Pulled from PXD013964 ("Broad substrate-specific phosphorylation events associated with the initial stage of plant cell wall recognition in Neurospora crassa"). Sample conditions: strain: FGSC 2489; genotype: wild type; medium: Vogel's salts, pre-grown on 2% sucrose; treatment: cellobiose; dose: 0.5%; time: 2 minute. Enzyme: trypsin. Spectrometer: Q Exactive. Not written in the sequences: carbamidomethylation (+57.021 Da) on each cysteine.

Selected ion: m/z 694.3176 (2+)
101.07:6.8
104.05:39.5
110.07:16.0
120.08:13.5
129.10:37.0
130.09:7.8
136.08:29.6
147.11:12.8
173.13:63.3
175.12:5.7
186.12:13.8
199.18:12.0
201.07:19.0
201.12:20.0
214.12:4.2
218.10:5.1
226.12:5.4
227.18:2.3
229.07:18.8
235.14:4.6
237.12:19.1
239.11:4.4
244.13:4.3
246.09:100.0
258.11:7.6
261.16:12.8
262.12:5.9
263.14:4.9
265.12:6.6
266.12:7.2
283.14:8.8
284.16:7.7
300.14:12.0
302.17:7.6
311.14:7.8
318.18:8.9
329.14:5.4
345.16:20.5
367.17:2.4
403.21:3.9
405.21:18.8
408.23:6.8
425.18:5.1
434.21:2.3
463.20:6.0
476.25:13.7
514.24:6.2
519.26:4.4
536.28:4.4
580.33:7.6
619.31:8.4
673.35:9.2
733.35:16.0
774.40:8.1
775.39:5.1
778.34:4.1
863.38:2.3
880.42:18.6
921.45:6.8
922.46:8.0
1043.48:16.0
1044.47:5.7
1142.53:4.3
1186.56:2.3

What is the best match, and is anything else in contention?
MNVYFNE(+14.02)ASGNK
Estimated probability: 0.90
Alternative assignments: none in contention

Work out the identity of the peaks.
imm(M) = 104.05, imm(F) = 120.08, y1-H2O = 129.10, y1-NH3 = 130.09, imm(Y) = 136.08, y1 = 147.11, int(NV-CO) = 186.12, int(NV) = 214.12, a2 = 218.10, b2-NH3 = 229.07, int(VY-CO) = 235.14, y2-NH3 = 244.13, b2 = 246.09, int(NE(+14.02)) = 258.11, y2 = 261.16, int(FN) = 262.12, int(VY) = 263.14, int(YF-CO) = 283.14, int(YF) = 311.14, y3 = 318.18, int(NE(+14.02)A) = 329.14, b3 = 345.16, y7^2 = 367.17, y4 = 405.21, int(YFN) = 425.18, y5 = 476.25, y6 = 619.31, y7 = 733.35, y8-NH3 = 863.38, y8 = 880.42, y9 = 1043.48, y10 = 1142.53

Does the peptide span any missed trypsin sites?
None.

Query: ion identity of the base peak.
It is b2 at m/z 246.09: the first 2 residues (MN), charge 1+.